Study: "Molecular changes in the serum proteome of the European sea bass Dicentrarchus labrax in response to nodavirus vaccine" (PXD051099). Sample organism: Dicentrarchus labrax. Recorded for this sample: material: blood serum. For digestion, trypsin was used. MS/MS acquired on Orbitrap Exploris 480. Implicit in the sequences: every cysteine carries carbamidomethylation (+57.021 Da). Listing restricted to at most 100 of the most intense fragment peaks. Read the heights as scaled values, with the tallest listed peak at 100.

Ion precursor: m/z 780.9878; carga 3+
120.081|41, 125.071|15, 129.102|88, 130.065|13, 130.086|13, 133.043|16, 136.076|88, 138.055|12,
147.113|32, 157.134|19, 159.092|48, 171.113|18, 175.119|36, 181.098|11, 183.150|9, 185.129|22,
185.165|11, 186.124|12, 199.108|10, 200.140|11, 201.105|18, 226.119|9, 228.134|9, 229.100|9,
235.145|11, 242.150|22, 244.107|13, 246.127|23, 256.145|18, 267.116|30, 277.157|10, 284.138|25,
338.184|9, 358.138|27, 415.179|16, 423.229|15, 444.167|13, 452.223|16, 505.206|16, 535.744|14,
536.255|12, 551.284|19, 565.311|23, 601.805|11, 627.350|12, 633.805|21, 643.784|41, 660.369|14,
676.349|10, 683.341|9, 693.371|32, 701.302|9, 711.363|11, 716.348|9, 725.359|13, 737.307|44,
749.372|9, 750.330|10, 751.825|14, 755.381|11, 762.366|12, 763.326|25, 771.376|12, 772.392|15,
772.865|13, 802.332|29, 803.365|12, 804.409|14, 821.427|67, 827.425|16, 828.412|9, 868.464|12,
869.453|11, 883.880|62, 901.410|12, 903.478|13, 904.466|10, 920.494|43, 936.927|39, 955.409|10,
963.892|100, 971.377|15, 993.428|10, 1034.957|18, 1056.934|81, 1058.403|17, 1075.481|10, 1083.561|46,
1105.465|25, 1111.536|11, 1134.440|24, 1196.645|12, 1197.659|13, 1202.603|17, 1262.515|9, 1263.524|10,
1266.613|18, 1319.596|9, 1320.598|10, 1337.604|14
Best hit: MPWCYTTDSETRWEYCR - 99%
PTMs: only the fixed ones
Molecular formula: C101H141N27O32S3
Calculated monoisotopic mass: 2339.9398 Da
Matched intensity: 31%
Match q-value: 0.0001
Precursor neutral mass: 2339.942 Da
Residues the ladder does not order: S9-E10, T11-C16
Fragment ions:
133.043	immonium C(cam)
136.076	immonium Y
159.092	immonium W
175.119	y1
201.105	a2
229.100	b2
415.179	b3
535.744	y7^2+
643.784	y9^2+
701.302	y10^2+
737.307	y16^3+
751.825	y11^2+
802.332	y12^2+
883.880	y13^2+
963.892	y14^2+
1056.934	y15^2+
1105.465	y16^2+